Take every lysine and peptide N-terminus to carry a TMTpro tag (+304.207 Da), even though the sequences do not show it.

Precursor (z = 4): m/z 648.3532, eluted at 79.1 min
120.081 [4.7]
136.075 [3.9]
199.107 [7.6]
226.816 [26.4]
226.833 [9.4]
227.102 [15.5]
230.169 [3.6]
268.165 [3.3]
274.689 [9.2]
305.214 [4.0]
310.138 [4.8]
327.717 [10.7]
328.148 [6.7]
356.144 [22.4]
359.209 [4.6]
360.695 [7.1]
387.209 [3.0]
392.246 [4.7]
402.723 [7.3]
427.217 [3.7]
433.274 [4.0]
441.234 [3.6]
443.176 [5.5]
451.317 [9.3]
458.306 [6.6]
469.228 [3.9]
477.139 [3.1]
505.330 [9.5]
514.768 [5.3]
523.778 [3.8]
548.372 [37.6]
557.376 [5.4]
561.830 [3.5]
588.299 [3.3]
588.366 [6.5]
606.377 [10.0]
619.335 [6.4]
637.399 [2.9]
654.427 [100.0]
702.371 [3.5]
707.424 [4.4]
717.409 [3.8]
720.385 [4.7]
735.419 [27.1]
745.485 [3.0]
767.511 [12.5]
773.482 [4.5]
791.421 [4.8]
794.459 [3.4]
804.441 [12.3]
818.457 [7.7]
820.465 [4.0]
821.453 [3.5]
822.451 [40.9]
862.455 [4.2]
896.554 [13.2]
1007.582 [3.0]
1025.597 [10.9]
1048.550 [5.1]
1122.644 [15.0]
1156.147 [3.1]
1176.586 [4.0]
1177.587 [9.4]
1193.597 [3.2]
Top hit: QADTAATTEPTEVFYLPK [90%]
Molecular formula: C105[13C]14H186N22[15N]4O37
Intensity explained: 16%
Cleavages seen: 8 of 17
Measured neutral mass: 2589.384 Da
Ion assignments:
* 120.081 = imm. F
* 136.075 = imm. Y
* 274.689 = y2^2+
* 305.214 = cleaved tag
* 433.274 = b1
* 451.317 = y1
* 548.372 = y2
* 619.335 = b3
* 702.371 = b4-18
* 720.385 = b4
* 791.421 = b5
* 862.455 = b6
* 1193.597 = b9
Probable co-eluting peptide: SLTESPEEIPVALVR, charge 3, m/z 648.70; its peaks: y4 458.306, b2 505.330, y5 557.376, b3 606.377, y6 654.427, b4 735.419, y7 767.511, b5 822.451, y8 896.554, y9 1025.597, b7 1048.550, y10 1122.644, b8 1177.587

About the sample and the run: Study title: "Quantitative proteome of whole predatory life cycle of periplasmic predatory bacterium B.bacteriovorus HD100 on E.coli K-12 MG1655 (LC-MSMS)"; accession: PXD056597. This one is from Bdellovibrio bacteriovorus HD100. Sample conditions: strain: HD100 and K-12 MG1655; material: cell pellet; genotype: wild type; medium: Ca/HEPES buffer. Digestion of the proteins employed trypsin. Source instrument: Orbitrap Fusion Lumos.